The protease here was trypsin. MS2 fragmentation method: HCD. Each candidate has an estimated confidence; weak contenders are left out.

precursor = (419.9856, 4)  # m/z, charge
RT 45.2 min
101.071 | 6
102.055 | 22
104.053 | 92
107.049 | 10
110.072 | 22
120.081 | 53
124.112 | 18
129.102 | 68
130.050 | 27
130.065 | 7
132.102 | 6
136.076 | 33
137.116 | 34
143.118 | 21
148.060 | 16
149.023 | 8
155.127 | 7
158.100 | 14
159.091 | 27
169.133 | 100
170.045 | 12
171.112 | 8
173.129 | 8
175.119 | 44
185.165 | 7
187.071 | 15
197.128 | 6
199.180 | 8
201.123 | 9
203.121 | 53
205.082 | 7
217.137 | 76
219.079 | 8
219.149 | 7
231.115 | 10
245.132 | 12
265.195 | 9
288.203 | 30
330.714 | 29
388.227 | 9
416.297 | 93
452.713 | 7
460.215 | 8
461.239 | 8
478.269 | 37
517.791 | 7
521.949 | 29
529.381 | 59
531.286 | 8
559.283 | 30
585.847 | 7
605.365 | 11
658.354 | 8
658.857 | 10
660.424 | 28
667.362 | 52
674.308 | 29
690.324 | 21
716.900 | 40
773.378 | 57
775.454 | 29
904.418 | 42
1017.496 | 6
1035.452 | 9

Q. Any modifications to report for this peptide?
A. No, none to report.

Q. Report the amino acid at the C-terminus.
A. Arginine [R].

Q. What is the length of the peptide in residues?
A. 14 residues.

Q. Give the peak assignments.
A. y1 +R at 175.119, y2 +I at 288.203, y3 +K at 416.297, y4 +L at 529.381, y4^2 at 265.195, y5 +M at 660.424, y5^2 at 330.714, y6 +D at 775.454, y6^2 at 388.227, y11^2 at 667.362, y12^2 +V at 716.900, y12^3 at 478.269, y13^3 +M at 521.949, b2 +IM at 245.132, b9 at 1017.496, y11-17^2 at 658.857, a2 at 217.137, internal-MV-28 at 203.121, internal-MV at 231.115, internal-SRSE at 460.215, imm E at 102.055, imm M at 104.053

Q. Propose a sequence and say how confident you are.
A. IMVSRSEVDMLKIR
P(correct): 99%
Alternative assignments: none found

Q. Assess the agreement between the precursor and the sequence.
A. The theoretical value, m/z 419.9851, yields a relative error of +1.2 ppm.

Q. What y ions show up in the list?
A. y1, y2, y3, y4, y5, y6, y11, y12 and y13.